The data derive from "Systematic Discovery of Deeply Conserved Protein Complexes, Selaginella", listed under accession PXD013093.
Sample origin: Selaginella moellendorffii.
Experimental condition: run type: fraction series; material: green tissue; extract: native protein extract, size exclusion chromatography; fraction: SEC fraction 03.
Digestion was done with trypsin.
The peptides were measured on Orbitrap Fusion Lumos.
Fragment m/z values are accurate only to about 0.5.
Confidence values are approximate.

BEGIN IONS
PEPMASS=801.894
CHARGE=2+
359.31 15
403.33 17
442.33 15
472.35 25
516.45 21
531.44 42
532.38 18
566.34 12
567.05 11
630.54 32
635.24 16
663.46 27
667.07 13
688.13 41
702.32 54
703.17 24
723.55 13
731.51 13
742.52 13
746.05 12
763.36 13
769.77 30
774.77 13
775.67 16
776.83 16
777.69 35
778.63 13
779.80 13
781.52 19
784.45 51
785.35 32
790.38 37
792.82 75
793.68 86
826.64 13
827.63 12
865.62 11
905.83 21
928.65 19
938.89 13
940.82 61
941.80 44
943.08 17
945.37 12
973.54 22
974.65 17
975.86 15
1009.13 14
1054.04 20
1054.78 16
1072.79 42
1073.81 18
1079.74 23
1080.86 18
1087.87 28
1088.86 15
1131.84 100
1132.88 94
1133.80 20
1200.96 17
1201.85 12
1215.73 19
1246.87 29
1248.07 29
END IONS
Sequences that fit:
1. LDQDPEQFVGDLAR (99%)
Mods: none | Monoisotopic mass: 1601.7686 Da | Cleavages seen: 8 of 13 | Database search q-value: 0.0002 | Measured neutral mass: 1601.773 Da | Order taken from the database: L1-D2, P5-E6, G10-D11, L12-R14
Assignments: [(359.31, "y3"), (472.35, "b4"), (531.44, "y5"), (532.38, "y5 iso1"), (630.54, "y6"), (688.13, "y12^2"), (777.69, "y7"), (778.63, "y7 iso1"), (792.82, "parent-18^2"), (826.64, "b7"), (905.83, "y8"), (973.54, "b8"), (974.65, "b8 iso1"), (1054.78, "b9-18"), (1072.79, "b9"), (1073.81, "b9 iso1"), (1131.84, "y10"), (1246.87, "y11")]